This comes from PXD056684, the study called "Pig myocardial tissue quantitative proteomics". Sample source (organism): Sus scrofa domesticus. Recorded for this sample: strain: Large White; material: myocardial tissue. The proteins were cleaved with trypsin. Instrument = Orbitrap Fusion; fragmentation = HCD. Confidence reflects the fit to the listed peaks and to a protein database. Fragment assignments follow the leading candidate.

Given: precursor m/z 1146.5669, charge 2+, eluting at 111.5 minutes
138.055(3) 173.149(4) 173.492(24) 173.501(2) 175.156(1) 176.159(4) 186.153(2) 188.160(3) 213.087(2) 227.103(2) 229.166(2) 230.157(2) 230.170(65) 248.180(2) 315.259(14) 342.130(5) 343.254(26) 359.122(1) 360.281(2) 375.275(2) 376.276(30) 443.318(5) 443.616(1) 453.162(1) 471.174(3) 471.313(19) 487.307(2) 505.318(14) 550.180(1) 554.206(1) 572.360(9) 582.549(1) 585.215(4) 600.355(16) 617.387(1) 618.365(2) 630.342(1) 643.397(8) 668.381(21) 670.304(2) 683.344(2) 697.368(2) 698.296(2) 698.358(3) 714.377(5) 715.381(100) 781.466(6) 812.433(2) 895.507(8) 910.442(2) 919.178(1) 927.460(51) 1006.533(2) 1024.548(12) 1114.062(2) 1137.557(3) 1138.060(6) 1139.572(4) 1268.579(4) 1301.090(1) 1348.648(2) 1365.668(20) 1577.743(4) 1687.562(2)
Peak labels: DP internal = 213.09, PE internal = 227.10, tag ion = 230.17, a1 = 315.26, EDP internal = 342.13, b1 = 343.25, DEN internal = 359.12, y1 = 376.28, a2 = 443.32, PEDE internal = 471.17, b2 = 471.31, y2-H2O = 487.31, y2 = 505.32, PDPED internal = 554.21, a3 = 572.36, PEDEN internal = 585.22, b3 = 600.36, y3 = 668.38, y9²⁺ = 683.34, b4-H2O = 697.37, PEDENL internal = 698.30, b4-NH3 = 698.36, b4 = 715.38, y4 = 781.47, b5 = 812.43, y5 = 895.51, b6-NH3 = 910.44, b6 = 927.46, y6-H2O = 1006.53, y6 = 1024.55, p-H2O²⁺ = 1137.56, p-NH3²⁺ = 1138.06, y7 = 1139.57, b9 = 1268.58, y9-NH3 = 1348.65, y9 = 1365.67, y11 = 1577.74
Putative peptide: (tmt)-LQEDPDPEDENLYEK(tmt)
Posterior probability: 0.99
Modified residues: a TMT 6/10/11-plex tag on the N-terminus and a TMT 6/10/11-plex tag on K15
Molecular formula: C94[13C]8H156N20[15N]2O37
Error: -0.8 ppm
Order not fixed by the main ion series: P7-E8